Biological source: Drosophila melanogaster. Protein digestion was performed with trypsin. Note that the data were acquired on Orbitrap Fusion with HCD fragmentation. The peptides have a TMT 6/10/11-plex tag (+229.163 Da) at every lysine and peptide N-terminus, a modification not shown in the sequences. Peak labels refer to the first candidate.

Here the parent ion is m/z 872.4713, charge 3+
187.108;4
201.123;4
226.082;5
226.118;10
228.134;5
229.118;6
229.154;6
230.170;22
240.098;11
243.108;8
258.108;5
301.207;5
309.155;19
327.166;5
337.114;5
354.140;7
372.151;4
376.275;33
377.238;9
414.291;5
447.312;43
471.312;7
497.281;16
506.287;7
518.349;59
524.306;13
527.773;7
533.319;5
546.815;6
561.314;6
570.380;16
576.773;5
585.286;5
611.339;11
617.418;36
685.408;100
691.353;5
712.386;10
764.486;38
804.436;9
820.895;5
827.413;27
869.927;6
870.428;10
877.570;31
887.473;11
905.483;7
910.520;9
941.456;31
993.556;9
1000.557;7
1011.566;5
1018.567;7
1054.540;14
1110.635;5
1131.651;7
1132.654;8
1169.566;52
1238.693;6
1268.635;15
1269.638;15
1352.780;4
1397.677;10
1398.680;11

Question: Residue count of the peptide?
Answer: A total of 19 residues.

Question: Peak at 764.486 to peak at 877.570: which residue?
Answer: Spacing 113.084 -> leucine or isoleucine (L/I), residue mass 113.084.

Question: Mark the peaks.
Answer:
  518.349 y3
  1169.566 b8
  447.312 y2
  764.486 y5
  617.418 y4
  376.275 y1
  941.456 b6
  877.570 y6
  827.413 b5
  230.170 whole tag
  1269.638 b9 isotope
  1268.635 b9
  1054.540 b7
  524.306 b2
  240.098 EQ-H2O internal
  1398.680 b10 isotope
  611.339 b3
  712.386 b4
  1397.677 b10
  377.238 b1
  243.108 QN internal
  354.140 EQN-H2O internal
  229.118 LD internal
  228.134 NL internal
  258.108 EQ internal
  201.123 LD-CO internal
  372.151 EQN internal

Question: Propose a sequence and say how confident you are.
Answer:
1) FFSTDNLDVEQNVLFVAAK | 99%